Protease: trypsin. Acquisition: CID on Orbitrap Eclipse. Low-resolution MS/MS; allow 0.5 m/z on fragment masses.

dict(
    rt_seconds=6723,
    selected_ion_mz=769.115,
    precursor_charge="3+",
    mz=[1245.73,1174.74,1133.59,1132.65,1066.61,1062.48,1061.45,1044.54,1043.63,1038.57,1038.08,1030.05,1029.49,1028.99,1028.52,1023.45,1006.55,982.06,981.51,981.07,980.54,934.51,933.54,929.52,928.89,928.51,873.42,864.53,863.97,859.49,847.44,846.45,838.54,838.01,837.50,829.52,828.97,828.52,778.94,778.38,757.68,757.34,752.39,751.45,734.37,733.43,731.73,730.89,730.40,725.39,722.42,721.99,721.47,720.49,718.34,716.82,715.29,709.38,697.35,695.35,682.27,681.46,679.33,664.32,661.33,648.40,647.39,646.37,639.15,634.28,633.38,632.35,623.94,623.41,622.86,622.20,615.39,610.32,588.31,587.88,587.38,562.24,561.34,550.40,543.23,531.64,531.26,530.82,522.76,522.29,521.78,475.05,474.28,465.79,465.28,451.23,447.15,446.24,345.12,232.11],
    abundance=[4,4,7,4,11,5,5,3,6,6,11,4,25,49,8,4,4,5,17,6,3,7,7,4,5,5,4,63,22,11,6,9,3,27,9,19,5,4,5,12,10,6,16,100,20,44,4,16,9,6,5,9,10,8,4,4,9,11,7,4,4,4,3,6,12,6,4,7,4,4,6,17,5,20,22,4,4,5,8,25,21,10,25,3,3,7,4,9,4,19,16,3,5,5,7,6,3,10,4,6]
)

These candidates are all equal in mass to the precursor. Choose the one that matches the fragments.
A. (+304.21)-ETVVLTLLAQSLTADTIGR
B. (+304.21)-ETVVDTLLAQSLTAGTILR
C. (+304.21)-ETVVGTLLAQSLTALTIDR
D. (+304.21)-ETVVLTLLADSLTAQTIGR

Answer A: (+304.21)-ETVVLTLLAQSLTADTIGR.

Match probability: 0.99
Fragment annotation:
232.11	y2
345.12	y3
446.24	y4
561.34	y5
632.35	y6
933.54	y9
1061.45	y10
1132.65	y11
1245.73	y12
622.86	b9++
837.50	b13++
981.51	b16++
1038.08	b17++
1066.61	b18++
1028.99	b17-H2O++
715.29	y7-H2O or b4-H2O
721.47	b11-H2O++ or y14-H2O++
730.40	y14++ or b11++
733.43	y7 or b4
829.52	y8-NH3 or b5-NH3
846.45	y8 or b5
447.15	y4 isotope
562.24	y5 isotope
633.38	y6 isotope